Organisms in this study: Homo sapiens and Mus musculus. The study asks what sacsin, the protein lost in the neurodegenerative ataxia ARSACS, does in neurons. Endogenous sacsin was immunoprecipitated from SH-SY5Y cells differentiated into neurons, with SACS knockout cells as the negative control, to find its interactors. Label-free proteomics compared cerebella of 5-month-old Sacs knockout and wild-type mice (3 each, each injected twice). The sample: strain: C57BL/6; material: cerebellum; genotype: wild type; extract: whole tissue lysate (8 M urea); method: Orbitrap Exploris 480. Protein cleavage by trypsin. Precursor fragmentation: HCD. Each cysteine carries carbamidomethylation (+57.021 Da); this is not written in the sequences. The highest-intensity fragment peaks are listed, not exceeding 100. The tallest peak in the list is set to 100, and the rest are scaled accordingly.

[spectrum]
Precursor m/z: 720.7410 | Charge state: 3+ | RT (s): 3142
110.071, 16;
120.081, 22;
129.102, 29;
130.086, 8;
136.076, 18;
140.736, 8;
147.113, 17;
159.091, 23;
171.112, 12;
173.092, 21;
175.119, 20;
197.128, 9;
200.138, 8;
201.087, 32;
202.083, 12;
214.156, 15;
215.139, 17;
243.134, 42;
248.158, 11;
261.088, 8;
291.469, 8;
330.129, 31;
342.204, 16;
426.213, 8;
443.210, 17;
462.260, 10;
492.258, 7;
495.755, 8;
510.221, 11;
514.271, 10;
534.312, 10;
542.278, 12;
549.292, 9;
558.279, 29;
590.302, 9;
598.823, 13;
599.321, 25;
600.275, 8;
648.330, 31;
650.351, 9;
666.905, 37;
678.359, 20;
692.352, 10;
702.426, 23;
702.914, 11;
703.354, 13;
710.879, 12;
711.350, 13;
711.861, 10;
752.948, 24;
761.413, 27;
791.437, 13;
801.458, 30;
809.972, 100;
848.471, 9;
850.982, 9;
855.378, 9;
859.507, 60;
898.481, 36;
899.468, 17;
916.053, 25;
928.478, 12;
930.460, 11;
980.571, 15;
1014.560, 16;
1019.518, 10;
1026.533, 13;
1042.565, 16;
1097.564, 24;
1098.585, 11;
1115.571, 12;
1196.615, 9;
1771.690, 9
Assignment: AEELVNTAPLTGVPQRIPVR [fairly high]
Error: -2.3 ppm | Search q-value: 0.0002 | Protein's organism: Mus musculus | Order not shown by the fragments: A1-E2, P9-G12, V13-V19
Peak identities:
y1	175.119
y12 2+	666.905
y13 2+	702.426
y14 2+	752.948
y15 2+	809.972
y16 2+	859.507
y17 2+	916.053
y18 2+	980.571
b2	201.087
b3	330.129
b4	443.210
b5	542.278
b12	1196.615
y15-NH3 2+	801.458
a2	173.092
int ELV	342.204